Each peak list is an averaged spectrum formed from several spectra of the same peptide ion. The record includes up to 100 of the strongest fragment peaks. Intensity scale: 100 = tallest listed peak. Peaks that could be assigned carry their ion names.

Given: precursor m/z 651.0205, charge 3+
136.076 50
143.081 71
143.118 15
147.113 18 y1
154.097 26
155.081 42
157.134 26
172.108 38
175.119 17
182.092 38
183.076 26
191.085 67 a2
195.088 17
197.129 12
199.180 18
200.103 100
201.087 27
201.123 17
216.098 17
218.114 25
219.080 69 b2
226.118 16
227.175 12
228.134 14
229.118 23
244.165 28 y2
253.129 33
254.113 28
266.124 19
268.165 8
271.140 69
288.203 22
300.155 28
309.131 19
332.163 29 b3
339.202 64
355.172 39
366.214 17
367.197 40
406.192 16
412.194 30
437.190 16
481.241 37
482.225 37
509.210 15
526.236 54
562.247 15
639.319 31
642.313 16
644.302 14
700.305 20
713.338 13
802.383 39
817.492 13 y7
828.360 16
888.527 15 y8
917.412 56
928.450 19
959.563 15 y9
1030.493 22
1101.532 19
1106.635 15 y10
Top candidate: SMLLSQGQFAAFLNAKPK
P(correct): 90%
Chemical formula: C89H143N23O24S; Theoretical neutral mass: 1950.0397 Da; Intensity explained: 15%; Backbone bonds with an ion: 8 of 17; Protein: Nuclease SbcCD subunit C (sbcC, P13458); Species: Escherichia coli; Order not fixed by the main ion series: S1-M2, L4-Q8, F12-K16

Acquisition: In terms of species, the sample is from Escherichia coli. The peptide ions were fragmented by HCD.